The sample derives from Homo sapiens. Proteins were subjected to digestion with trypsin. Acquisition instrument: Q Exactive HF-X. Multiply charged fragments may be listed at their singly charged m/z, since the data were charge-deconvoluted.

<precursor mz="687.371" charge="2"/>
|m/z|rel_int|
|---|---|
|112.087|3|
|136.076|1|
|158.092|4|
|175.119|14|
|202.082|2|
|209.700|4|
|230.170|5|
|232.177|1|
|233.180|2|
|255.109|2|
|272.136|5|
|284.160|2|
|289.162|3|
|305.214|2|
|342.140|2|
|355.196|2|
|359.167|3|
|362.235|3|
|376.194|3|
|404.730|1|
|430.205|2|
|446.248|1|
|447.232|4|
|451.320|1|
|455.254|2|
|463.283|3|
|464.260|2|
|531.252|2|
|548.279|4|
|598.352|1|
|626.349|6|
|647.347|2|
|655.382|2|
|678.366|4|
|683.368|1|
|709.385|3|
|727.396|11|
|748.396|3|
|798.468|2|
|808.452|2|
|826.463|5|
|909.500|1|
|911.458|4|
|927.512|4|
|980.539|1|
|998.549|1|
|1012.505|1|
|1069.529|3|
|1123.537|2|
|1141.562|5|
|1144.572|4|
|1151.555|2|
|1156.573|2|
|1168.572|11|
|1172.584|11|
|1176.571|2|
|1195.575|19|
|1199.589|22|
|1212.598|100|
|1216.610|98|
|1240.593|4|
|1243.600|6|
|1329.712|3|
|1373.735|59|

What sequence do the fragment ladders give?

Converting the precursor at m/z 687.371 (2+) to neutral mass gives 1372.727 Da.

y ions in order from the C-terminus, measured from water plus a proton (19.018):
y1 175.119: +156.101 = R
y2 289.162: +114.043 = N
y3 376.194: +87.032 = S
y4 447.232: +71.038 = A
y5 548.279: +101.047 = T
y6 647.347: +99.068 = V
y7 748.396: +101.049 = T
y8 911.458: +163.062 = Y
y9 1012.505: +101.047 = T
How far from the last y ion to MH+? 361.23 = G with the terminal +304.21

b series, N-terminal end first, starting from the mass of a proton (1.007):
b1 362.235: +361.228 = G with the terminal +304.21
b2 463.283: +101.048 = T
b3 626.349: +163.066 = Y
b4 727.396: +101.047 = T
b5 826.463: +99.067 = V
b6 927.512: +101.049 = T
b7 998.549: +71.037 = A
Last b ion to MH+ minus water: 357.18 = a gap of unknown composition

The matched peptide reads [TMTpro]-GTYTVTASNR and has a calculated mass of 1372.727 Da.

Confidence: 99%
Peaks accounted for: 175.119 is y1, 289.162 is y2, 376.194 is y3, 447.232 is y4, 548.279 is y5, 647.347 is y6, 748.396 is y7, 911.458 is y8, 1012.505 is y9, 362.235 is b1, 463.283 is b2, 626.349 is b3, 727.396 is b4, 826.463 is b5, 927.512 is b6, 998.549 is b7, 158.092 is y1-NH3, 272.136 is y2-NH3, 359.167 is y3-NH3, 430.205 is y4-NH3, 531.252 is y5-NH3, 709.385 is b4-H2O, 808.452 is b5-H2O, 909.500 is b6-H2O, 980.539 is b7-H2O, 598.352 is a3, 798.468 is a5, 678.366 is precursor-H2O++, 1373.735 is precursor, 112.087 is imm R-NH3, 136.076 is imm Y, 305.214 is intact tag